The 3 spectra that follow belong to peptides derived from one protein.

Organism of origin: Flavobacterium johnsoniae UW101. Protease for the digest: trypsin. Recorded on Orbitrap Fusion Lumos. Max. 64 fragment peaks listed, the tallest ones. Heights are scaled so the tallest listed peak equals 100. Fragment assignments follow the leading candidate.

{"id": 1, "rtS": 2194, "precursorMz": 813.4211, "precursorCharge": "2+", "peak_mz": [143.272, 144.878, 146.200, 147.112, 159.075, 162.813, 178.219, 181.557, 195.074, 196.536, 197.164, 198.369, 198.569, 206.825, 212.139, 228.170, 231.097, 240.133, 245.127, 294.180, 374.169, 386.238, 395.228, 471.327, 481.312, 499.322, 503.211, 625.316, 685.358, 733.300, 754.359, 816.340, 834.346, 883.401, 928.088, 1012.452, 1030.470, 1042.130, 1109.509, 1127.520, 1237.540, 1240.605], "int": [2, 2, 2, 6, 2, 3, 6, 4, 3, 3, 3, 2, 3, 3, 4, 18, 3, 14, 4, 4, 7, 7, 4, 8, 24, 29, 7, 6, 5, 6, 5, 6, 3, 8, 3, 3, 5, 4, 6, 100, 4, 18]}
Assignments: 147.112 -> y(1) +K, 294.180 -> y(2) +F, 395.228 -> y(3) +T, 625.316 -> y(5) +TE, 754.359 -> y(6) +E, 883.401 -> y(7) +E, 1030.470 -> y(8) +F, 1127.520 -> y(9) +P, 1240.605 -> y(10) +L, 159.075 -> b(2) +GT, 386.238 -> b(4) +VK, 499.322 -> b(5) +L, 1012.452 -> y(8)-H2O, 1109.509 -> y(9)-H2O, 240.133 -> b(3)-H2O, 481.312 -> b(5)-H2O, 471.327 -> a(5), 228.170 -> internal VK, 231.097 -> internal ET, 245.127 -> internal PF, 374.169 -> internal PFE, 503.211 -> internal PFEE, 733.300 -> internal PFEETE
Proposed peptides: {"GTVKLPFEETETFK": "99%"}

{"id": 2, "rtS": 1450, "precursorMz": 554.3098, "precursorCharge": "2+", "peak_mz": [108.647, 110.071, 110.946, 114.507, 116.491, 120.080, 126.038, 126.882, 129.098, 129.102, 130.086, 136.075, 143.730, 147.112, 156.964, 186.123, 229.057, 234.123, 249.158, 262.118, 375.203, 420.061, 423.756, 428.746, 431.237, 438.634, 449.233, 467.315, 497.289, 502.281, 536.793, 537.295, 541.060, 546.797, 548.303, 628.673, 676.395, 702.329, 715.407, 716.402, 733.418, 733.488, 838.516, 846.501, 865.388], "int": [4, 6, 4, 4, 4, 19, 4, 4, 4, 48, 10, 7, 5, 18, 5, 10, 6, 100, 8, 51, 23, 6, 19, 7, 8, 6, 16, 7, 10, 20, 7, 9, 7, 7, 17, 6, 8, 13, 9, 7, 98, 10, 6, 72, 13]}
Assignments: 147.112 -> y(1) +K, 449.233 -> y(4) +NST, 548.303 -> y(5) +V, 676.395 -> y(6) +K, 733.418 -> y(7) +G, 846.501 -> y(8) +L, 423.756 -> y(8)(2+), 497.289 -> y(9)(2+) +F, 262.118 -> b(2) +NF, 375.203 -> b(3) +L, 129.102 -> y(1)-H2O, 130.086 -> y(1)-NH3, 715.407 -> y(7)-H2O, 234.123 -> a(2), 186.123 -> internal GK, 120.080 -> imm(F)
Proposed peptides: {"NFLGKVNSTK": "99%"}

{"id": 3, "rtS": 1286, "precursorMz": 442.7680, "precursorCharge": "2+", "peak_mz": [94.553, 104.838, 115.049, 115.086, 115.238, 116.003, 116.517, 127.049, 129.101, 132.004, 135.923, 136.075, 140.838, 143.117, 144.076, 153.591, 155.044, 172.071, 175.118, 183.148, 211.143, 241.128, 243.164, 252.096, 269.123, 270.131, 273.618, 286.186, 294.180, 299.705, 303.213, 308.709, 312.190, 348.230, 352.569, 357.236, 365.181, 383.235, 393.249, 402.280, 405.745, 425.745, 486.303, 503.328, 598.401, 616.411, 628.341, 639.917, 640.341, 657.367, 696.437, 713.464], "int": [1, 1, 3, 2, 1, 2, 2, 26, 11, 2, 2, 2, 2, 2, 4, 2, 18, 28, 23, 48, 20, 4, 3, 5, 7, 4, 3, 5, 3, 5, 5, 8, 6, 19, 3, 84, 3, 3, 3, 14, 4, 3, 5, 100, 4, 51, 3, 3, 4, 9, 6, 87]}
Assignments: 175.118 -> y(1) +R, 303.213 -> y(2) +K, 402.280 -> y(3) +V, 503.328 -> y(4) +T, 616.411 -> y(5) +L, 308.709 -> y(5)(2+), 713.464 -> y(6) +P, 357.236 -> y(6)(2+), 172.071 -> b(2) +GN, 269.123 -> b(3) +P, 286.186 -> y(2)-NH3, 486.303 -> y(4)-NH3, 243.164 -> y(4)-H2O(2+), 598.401 -> y(5)-H2O, 299.705 -> y(5)-H2O(2+), 696.437 -> y(6)-NH3, 348.230 -> y(6)-H2O(2+), 405.745 -> y(7)-NH3(2+), 155.044 -> b(2)-NH3, 252.096 -> b(3)-NH3, 365.181 -> b(4)-NH3, 144.076 -> a(2), 241.128 -> a(3), 183.148 -> internal PL-CO, 211.143 -> internal PL, 294.180 -> internal PLT-H2O, 312.190 -> internal PLT
Proposed peptides: {"GNPLTVKR": "99%"}

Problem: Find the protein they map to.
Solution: Peptidase family M61 domain protein (Fjoh_2360, A5FHC7).

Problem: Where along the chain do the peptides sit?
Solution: GNPLTVKR (88-95), NFLGKVNSTK (253-262), GTVKLPFEETETFK (588-601).

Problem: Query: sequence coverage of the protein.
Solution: Coverage: 32 of 617 residues, 5%.